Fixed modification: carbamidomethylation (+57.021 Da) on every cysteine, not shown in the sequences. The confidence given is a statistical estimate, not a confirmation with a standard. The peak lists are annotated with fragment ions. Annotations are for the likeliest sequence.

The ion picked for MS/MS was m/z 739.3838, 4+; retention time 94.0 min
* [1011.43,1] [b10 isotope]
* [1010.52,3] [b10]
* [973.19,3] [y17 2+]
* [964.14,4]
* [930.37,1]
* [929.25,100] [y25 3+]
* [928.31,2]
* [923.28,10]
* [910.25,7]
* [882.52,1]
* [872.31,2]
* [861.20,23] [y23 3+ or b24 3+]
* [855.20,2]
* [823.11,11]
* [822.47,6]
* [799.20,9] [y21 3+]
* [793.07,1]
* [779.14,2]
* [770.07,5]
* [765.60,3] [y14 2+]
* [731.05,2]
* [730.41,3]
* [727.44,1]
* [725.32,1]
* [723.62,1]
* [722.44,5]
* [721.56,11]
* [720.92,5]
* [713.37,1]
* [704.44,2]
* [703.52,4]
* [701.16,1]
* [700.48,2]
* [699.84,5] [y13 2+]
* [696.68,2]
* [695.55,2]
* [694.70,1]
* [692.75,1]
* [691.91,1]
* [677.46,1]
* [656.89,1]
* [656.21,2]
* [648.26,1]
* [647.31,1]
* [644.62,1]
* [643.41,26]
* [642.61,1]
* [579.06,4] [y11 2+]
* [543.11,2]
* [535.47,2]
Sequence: GLGFDASSFKW[Oxidation]VNMIESGIIDPAKVTR
Estimated confidence: 80%
Could also be: GLGFDASSFKWVNM[Oxidation]IESGIIDPAKVTR - 20%
From protein: Chaperonin GroEL (groEL, P0C923)
Organism: Borreliella burgdorferi

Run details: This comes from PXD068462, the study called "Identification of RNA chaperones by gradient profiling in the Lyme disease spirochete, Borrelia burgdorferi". The sample derives from Borreliella burgdorferi. Gradient profiling of Borrelia burgdorferi lysate on a glycerol gradient to find RNA-binding proteins that co-sediment with small RNAs and nascent mRNAs. Proteins in each gradient fraction of one lysate were identified by label-free LC-MS/MS; candidate proteins were then tested for RNA chaperone activity in vitro. The sample: run type: fraction series; strain: B31-5A4; material: cell lysate; medium: BSK-II medium; extract: glycerol gradient 10-40% fraction; fraction: fraction 7. enzyme=trypsin. Mass spectrometer LTQ Orbitrap Velos, fragmentation CID. Low-resolution MS/MS; allow 0.5 m/z on fragment masses.